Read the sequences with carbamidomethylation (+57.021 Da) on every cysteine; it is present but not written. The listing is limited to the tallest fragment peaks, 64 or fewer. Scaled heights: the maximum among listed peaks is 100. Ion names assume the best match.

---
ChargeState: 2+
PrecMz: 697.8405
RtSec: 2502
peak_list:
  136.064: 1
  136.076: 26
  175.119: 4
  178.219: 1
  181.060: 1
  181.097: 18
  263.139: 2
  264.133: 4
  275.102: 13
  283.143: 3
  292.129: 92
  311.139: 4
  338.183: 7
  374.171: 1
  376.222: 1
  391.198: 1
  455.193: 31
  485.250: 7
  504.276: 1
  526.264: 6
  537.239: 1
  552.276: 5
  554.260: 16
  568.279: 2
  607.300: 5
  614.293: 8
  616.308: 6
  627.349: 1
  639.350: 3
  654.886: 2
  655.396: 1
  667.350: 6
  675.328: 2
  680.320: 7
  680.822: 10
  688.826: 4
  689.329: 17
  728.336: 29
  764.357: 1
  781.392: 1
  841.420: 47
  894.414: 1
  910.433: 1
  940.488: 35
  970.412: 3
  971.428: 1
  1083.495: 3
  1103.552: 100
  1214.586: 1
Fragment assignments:
| m/z | ion |
|---|---|
| 175.119 | y1 +R |
| 338.183 | y2 +Y |
| 485.250 | y3 +F |
| 614.293 | y4 +E |
| 728.336 | y5 +N |
| 841.420 | y6 +L |
| 940.488 | y7 +V |
| 1103.552 | y8 +Y |
| 552.276 | y8²⁺ |
| 616.308 | y9²⁺ +Q |
| 292.129 | b2 +YQ |
| 455.193 | b3 +Y |
| 554.260 | b4 +V |
| 667.350 | b5 +L |
| 781.392 | b6 +N |
| 910.433 | b7 +E |
| 1214.586 | y9-NH3 |
| 607.300 | y9-H2O²⁺ |
| 275.102 | b2-NH3 |
| 537.239 | b4-NH3 |
| 764.357 | b6-NH3 |
| 264.133 | a2 |
| 526.264 | a4 |
| 639.350 | a5 |
| 689.329 | precursor-NH3²⁺ |
| 263.139 | int YV |
| 283.143 | int FY-CO |
| 311.139 | int FY |
| 376.222 | int YVL |
| 391.198 | int QYV |
| 136.076 | imm. Y |
Peptide matches:
1) YQYVLNEFYR, confident, 99%
Molecular formula: C67H91N15O18
Monoisotopic mass: 1393.6667 Da
Bonds covered: 9 of 9
Measured neutral mass: 1393.666 Da
Order not shown by the fragments: none

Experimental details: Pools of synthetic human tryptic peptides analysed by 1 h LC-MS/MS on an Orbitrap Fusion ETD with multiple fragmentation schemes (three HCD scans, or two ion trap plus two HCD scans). The sample: run type: standard. MS2 fragmentation method: HCD. These are synthetic peptides, not a digest.